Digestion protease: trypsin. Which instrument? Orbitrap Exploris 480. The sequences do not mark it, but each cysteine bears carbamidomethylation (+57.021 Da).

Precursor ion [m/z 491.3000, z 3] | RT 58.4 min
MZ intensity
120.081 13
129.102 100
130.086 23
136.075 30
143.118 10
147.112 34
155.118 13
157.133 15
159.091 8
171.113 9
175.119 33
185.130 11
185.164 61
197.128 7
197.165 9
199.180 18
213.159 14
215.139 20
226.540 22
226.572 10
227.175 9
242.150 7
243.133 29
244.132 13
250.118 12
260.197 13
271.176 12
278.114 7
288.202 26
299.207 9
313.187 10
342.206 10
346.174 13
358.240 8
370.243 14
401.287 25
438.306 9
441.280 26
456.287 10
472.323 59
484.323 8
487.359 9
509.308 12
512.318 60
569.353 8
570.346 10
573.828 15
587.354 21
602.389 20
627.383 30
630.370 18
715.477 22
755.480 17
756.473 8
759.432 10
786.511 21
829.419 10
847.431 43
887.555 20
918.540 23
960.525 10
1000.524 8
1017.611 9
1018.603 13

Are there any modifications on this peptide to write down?
None to report.

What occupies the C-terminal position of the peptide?
The residue is lysine (K).

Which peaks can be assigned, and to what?
147.112,y1 +K
260.197,y2 +L
627.383,y7
755.480,y8 +K
918.540,y9 +Y
1017.611,y10 +V
509.308,y10^2
573.828,y11^2 +E
630.370,y12^2 +I
213.159,b2 +VI
129.102,y1-18
130.086,y1-17
299.207,y3-18
185.164,a2
136.075,imm(Y)

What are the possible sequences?
- VIIEVYKGGPVGLK, firm, 99%
Apparently also in the isolation window: KLLTMTALDKVIK, charge 3, m/z 491.97; its peaks: y4 487.359, b5 587.354, y5 602.389, y7 786.511, y8 887.555